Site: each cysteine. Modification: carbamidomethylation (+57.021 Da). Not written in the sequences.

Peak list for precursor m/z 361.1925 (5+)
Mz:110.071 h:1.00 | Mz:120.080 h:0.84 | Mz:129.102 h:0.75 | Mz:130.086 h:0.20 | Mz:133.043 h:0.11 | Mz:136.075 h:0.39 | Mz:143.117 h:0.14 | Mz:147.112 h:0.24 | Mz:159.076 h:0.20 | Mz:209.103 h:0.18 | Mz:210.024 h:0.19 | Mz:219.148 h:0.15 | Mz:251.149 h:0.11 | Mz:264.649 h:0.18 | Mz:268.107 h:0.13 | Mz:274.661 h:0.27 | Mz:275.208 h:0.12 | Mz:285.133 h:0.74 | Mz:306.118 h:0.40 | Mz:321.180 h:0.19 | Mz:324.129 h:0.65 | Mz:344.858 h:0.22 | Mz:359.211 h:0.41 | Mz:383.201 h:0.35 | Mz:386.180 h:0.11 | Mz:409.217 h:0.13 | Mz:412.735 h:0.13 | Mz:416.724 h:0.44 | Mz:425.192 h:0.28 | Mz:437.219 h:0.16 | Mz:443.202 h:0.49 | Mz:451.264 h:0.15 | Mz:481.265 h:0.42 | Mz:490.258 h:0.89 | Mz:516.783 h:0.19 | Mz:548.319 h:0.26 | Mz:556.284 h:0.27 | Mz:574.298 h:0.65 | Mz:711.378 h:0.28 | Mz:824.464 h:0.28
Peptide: FHTGLVDAHLYCLKK - almost certain
Mods: only the fixed ones
Matched intensity: 76%
Cleavages seen: 12 of 14
Source protein: Translation initiation factor eIF2B subunit gamma (EIF2B3, Q9NR50)
Protein positions: 195-209
Order taken from the database: F1-H2, C12-L13
Assigned peaks:
110.071  Imm-H
120.080  Imm-F
129.102  y1-H2O
130.086  y1-NH3
133.043  Imm-C(cam)
136.075  Imm-Y
147.112  y1
159.076  internal TG
209.103  internal AH
251.149  internal HL
274.661  y4++
275.208  y2
285.133  b2
321.180  y7+++
324.129  internal DAH
344.858  y8+++
383.201  y9+++
386.180  b3
409.217  internal HTGL
412.735  y6++
425.192  b4-H2O
443.202  b4
481.265  y7++
516.783  y8++
548.319  y4
556.284  b5
574.298  y9++
711.378  y5
824.464  y6

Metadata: Source species: Homo sapiens. Recorded for this sample: extract: whole proteome; method: triplex SILAC (light/medium/heavy), basic reversed-phase fractionation, Q Exactive; silac mix: light lenalidomide 1 uM, medium lenalidomide 10 uM, heavy DMSO; fraction: 21. The sample was digested using trypsin. Ions fragmented via HCD.